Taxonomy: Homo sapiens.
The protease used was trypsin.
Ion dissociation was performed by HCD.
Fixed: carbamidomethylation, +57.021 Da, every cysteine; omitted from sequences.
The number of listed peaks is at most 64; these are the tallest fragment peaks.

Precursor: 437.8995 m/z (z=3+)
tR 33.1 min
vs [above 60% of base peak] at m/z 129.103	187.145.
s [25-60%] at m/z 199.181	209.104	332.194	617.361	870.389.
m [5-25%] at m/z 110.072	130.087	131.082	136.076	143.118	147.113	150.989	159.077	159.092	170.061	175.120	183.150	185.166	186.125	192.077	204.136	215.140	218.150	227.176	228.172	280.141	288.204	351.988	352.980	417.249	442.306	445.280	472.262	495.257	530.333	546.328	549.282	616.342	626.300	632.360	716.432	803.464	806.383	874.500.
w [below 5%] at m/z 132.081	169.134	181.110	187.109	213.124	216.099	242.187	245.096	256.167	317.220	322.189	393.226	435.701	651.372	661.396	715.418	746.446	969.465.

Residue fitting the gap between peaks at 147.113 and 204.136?
The gap comes to 57.023. The residue that fits is glycine (G), residue mass 57.021.

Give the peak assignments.
y1-H2O = 129.103, y1-NH3 = 130.087, immonium Y = 136.076, y1 = 147.113, y2-H2O = 186.125, y2-NH3 = 187.109, a2 = 187.145, y2 = 204.136, b2 = 215.140, y4 = 332.194, y8²⁺ = 435.701, b4 = 442.306, int KVPM[+15.9949] = 472.262, y5 = 495.257, y10²⁺ = 549.282, y6 = 626.300, y8 = 870.389, y9 = 969.465

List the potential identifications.
TIKVPM[+15.9949]MYGAGK (confidence 0.95)